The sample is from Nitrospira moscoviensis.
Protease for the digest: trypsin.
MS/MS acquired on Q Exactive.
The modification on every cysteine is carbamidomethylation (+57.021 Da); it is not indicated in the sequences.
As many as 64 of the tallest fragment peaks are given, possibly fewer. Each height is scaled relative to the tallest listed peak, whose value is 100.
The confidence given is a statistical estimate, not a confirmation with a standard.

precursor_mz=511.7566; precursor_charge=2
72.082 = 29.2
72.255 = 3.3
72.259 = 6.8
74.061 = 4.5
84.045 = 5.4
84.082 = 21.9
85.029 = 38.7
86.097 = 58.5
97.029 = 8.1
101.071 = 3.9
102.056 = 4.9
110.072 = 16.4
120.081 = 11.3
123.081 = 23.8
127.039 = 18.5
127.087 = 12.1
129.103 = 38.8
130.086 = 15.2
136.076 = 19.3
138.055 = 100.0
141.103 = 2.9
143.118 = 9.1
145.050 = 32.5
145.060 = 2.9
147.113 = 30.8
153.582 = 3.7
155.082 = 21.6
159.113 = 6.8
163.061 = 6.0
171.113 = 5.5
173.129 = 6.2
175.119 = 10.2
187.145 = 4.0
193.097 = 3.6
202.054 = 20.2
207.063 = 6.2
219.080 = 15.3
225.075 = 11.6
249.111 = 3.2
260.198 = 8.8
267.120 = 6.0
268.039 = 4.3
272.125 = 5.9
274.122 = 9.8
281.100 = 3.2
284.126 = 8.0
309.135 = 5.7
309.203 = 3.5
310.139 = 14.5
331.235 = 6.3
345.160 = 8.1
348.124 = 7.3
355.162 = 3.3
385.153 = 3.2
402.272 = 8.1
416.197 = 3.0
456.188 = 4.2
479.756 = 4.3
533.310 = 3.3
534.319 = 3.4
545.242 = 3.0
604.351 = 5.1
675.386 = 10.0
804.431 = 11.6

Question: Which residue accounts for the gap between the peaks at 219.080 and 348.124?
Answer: The step is 129.044; glutamate (E) has residue mass 129.043 and matches it.

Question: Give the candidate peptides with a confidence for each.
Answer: AM(+15.99)EAAMAALK
Estimated confidence: very high, 99%

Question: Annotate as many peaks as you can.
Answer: 84.045 is Imm-E-H2O, 84.082 is Imm-K-NH3, 86.097 is Imm-L/I, 102.056 is Imm-E, 129.103 is y1-H2O, 130.086 is y1-NH3, 147.113 is y1, 155.082 is b2-CH4SO, 219.080 is b2, 260.198 is y2, 272.125 is internal EAA, 274.122 is internal AAM, 284.126 is b3-CH4SO, 331.235 is y3, 345.160 is internal AAMA, 348.124 is b3, 355.162 is b4-CH4SO, 402.272 is y4, 479.756 is prec-CH4SO 2+, 533.310 is y5, 604.351 is y6, 675.386 is y7, 804.431 is y8

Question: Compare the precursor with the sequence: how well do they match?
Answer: The error is +4.9 ppm, given a calculated m/z of 511.7541.